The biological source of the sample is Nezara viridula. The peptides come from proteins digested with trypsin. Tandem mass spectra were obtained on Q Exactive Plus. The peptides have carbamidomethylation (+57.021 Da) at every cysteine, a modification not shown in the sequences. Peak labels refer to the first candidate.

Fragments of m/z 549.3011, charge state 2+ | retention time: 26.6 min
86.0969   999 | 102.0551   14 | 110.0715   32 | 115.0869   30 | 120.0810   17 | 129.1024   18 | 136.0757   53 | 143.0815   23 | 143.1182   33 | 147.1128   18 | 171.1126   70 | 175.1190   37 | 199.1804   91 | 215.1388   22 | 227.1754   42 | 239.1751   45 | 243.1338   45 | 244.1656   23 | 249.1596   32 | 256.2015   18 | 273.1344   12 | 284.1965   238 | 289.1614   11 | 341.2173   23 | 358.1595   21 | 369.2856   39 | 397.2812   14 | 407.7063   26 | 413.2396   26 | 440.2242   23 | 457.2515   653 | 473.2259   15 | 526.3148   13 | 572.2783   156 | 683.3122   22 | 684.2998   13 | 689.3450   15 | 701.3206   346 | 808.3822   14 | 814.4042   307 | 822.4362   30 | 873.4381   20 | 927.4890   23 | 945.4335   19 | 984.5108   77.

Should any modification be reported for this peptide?
No modifications to list.

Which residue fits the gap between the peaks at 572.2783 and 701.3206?
Subtraction gives 129.0423, which matches the residue mass of glutamate (E) (129.0426).

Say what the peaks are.
imm L/I (86.10), imm E (102.06), a2+ (143.12), b2+ (171.11), y1+ (175.12), int(II-CO) (199.18), int(IE-CO) (215.14), int(II) (227.18), int(IE) (243.13), a3+ (256.20), b3+ (284.20), y2+ (289.16), int(IED) (358.16), a4+ (369.29), b4+ (397.28), y7++ (407.71), int(GIIE) (413.24), y4-NH3+ (440.22), y4+ (457.25), y5+ (572.28), y6-H2O+ (683.31), y6-NH3+ (684.30), y6+ (701.32), y7+ (814.40), y8+ (927.49), y9+ (984.51)

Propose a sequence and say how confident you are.
LGIIEDPANR
Match probability: 0.99
Runners-up: none found

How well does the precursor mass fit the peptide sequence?
Calculated m/z: 549.3011; error: 0.0 ppm.

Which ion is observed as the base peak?
The annotation at m/z 86.0969 is imm L/I, which stands for the immonium ion of leucine or isoleucine.

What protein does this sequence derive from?
Heat shock protein 83 (NEZAVI_LOCUS5334, A0A9P0H114), residues 485 to 494.

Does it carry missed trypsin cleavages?
Missed cleavages: none.